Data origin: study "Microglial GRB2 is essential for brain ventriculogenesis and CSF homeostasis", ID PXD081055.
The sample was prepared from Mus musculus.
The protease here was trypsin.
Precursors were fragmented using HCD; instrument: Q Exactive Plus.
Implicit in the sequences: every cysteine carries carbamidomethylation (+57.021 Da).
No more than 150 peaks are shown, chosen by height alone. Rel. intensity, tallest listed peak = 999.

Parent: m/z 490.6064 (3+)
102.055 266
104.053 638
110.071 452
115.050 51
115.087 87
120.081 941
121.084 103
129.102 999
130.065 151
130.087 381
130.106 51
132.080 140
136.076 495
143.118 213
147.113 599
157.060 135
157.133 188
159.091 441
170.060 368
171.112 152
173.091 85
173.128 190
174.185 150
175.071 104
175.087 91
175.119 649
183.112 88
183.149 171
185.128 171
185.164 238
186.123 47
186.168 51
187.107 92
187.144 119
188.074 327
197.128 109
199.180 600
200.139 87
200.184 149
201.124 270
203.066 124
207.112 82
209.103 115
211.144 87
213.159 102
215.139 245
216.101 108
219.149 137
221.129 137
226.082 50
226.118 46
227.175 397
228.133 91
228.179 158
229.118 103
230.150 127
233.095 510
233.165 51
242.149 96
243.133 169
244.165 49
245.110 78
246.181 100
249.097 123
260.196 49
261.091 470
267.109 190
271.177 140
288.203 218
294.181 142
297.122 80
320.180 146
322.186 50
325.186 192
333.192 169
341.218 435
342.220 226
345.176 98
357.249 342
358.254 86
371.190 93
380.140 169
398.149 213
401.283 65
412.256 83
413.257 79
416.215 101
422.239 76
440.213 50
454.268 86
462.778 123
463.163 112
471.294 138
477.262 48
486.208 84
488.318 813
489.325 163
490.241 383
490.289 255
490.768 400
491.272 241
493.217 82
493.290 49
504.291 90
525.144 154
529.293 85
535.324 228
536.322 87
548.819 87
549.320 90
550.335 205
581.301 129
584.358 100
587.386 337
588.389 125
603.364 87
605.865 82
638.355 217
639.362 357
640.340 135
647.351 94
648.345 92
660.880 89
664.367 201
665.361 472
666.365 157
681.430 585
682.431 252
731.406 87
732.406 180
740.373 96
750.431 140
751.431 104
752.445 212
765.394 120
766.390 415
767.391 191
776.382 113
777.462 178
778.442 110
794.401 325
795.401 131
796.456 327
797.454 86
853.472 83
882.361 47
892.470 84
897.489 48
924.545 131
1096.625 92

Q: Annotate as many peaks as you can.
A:
y1: 147.113
y2: 260.196
y3: 357.249
y4: 471.294
y6: 681.430
y6^2: 341.218
y7: 796.456
y8: 924.545
y8^2: 462.778
y10: 1096.625
y10^2: 548.819
b2: 261.091
y1-H2O: 129.102
y1-NH3: 130.087
y4-NH3: 454.268
y7-H2O: 778.442
y12-H2O^2: 660.880
a2: 233.095
int. PLN: 325.186
int. TKD: 345.176
int. ATKD: 416.215
int. PLNP: 422.239
int. DPLN: 440.213
int. PLNPI: 535.324
immonium E: 102.055
immonium M: 104.053
y1-H2O+i: 130.106
y3+i: 358.254
y10^2+i: 549.320
y6+i: 682.431
y7+i: 797.454

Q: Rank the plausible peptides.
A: MEIATKDPLNPIK (confident, 99%)